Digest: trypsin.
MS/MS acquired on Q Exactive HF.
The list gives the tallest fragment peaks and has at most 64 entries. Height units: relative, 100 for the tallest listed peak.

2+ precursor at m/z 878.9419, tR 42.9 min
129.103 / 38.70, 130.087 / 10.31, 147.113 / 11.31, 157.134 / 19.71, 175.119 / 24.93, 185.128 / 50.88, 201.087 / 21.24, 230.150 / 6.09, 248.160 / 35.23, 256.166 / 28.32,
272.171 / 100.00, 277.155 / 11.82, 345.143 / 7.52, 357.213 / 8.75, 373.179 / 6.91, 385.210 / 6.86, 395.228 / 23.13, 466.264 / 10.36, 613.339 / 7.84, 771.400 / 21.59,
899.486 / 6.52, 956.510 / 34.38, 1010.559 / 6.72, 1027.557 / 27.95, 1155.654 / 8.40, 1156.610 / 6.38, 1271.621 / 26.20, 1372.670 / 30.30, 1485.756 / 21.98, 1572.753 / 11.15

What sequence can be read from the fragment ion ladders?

Precursor m/z = 878.9419, charge = 2+, neutral mass = 1755.869 Da.

Reading from the C-terminal end, the y series starts at water plus a proton (19.018):
y1 147.113: +128.095 = K
y2 248.160: +101.047 = T
y3 395.228: +147.068 = F
y4 466.264: +71.036 = A
y5 613.339: +147.075 = F
y7 771.400: +158.061 = a gap consistent with A + S, or G + T
y8 899.486: +128.086 = K
y9 956.510: +57.024 = G
y10 1027.557: +71.047 = A
y11 1156.610: +129.053 = E
y12 1271.621: +115.011 = D
y13 1372.670: +101.049 = T
y15 1572.753: +200.083 = a gap consistent with A + E
From the final y ion to the whole peptide (MH+): 184.12 = a gap consistent with A + L/I

b fragments, read from the N-terminus, starting with one proton (1.007):
b2 185.128: +184.121 = a gap consistent with A + L/I
b3 256.166: +71.038 = A
b4 385.210: +129.044 = E

Result: <gap 184.121>AETDEAGK<gap 158.061>FAFTK, incomplete where a mass is shown.

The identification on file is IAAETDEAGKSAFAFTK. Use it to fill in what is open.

- IA: calculated 184.121, observed 184.121
- SA: calculated 158.069, observed 158.061
The whole peptide comes to 1755.868 Da, against 1755.869 measured.

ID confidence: 99%
Annotation: 129.103 is y1-H2O+, 130.087 is y1-NH3+, 147.113 is y1+, 157.134 is a2+, 185.128 is b2+, 201.087 is internal AE, 230.150 is y2-H2O+, 248.160 is y2+, 256.166 is b3+, 357.213 is a4+, 385.210 is b4+, 395.228 is y3+, 466.264 is y4+, 613.339 is y5+, 771.400 is y7+, 899.486 is y8+, 956.510 is y9+, 1027.557 is y10+, 1156.610 is y11+, 1271.621 is y12+, 1372.670 is y13+, 1572.753 is y15+